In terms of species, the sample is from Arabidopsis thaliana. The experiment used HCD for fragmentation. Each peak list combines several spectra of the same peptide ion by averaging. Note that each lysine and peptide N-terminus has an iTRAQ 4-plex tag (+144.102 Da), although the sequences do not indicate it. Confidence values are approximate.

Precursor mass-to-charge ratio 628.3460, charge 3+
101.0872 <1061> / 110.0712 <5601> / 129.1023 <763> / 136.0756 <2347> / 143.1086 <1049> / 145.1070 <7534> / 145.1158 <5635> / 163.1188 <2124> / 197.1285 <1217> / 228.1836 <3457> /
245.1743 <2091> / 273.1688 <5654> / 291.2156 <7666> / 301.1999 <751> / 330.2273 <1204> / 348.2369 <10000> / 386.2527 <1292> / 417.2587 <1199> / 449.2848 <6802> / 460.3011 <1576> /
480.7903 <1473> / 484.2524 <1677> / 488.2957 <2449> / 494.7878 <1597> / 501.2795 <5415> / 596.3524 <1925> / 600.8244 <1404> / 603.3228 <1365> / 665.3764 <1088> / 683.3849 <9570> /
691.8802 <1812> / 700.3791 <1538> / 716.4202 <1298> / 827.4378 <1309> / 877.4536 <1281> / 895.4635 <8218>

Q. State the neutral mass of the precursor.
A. The m/z less the proton mass (1.00728), all multiplied by 3, is 1882.016 Da.

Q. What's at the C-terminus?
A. Lysine, i.e. K.

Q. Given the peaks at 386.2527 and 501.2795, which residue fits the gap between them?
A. A difference of 115.0268 is observed; it matches aspartate (D), residue mass 115.0269.

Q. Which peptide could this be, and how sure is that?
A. QLDASGKPDSFTGK
Reliability: confident
Close rivals: none

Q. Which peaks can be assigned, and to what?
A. [(348.2369, "y2"), (683.3849, "y5"), (895.4635, "y7"), (291.2156, "y1"), (145.1070, "intact tag"), (449.2848, "y3"), (273.1688, "b1"), (501.2795, "b3"), (488.2957, "internal ASGK"), (245.1743, "a1"), (596.3524, "y4"), (691.8802, "y11^2+"), (484.2524, "b3-NH3"), (494.7878, "b7^2+"), (600.8244, "b9^2+"), (386.2527, "b2"), (877.4536, "y7-H2O"), (330.2273, "y2-H2O"), (417.2587, "internal SGK"), (665.3764, "y5-H2O")]

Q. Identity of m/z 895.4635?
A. Assignment for m/z 895.4635: y7, i.e. the last 7 residues (PDSFTGK), charge 1+.

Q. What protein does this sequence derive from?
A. Oxygen-evolving enhancer protein 1-1, chloroplastic (PSBO1, P23321), residues 217 to 230.